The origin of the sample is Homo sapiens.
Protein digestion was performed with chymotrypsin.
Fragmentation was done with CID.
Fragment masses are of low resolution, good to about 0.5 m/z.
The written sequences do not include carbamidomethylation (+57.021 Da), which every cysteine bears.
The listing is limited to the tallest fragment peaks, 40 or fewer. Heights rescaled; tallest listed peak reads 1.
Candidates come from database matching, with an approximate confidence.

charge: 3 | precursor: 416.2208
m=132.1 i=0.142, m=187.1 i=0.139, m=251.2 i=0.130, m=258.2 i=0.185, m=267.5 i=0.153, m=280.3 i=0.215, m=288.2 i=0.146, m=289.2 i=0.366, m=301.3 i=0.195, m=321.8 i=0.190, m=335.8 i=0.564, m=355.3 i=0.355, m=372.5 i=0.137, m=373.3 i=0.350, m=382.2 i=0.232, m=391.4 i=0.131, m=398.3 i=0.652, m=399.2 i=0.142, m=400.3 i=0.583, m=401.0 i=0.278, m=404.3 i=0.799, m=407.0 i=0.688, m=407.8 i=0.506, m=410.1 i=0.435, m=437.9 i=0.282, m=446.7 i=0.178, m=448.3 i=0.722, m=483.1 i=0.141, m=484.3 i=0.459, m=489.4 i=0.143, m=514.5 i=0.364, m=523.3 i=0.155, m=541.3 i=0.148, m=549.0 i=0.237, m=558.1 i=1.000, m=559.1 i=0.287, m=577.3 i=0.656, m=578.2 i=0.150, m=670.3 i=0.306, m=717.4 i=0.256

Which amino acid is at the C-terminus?
Residue: leucine or isoleucine (L/I).

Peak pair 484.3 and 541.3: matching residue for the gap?
gap=57.0; residue=glycine (G); residue mass=57.0

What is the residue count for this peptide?
Its length is 10 residues.

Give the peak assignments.
132.1: y1 | 288.2: y2 | 289.2: y4(2+) | 335.8: b6(2+) | 355.3: b3 | 382.2: y6(2+) | 391.4: b7-H2O(2+) | 400.3: b7(2+) | 410.1: parent-H2O(3+) | 437.9: y7-H2O(2+) | 446.7: y7(2+) | 448.3: y3 | 484.3: b4 | 523.3: b5-H2O | 541.3: b5 | 558.1: b9(2+) | 577.3: y4 | 578.2: y4 isotope | 670.3: b6

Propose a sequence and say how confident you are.
KLLEGEECRL
Posterior probability: 0.99

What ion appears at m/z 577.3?
The ion y4 gives the peak at m/z 577.3; it corresponds to the last 4 residues (ECRL), charge 1+.

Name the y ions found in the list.
y1, y2, y3, y4, y6 and y7.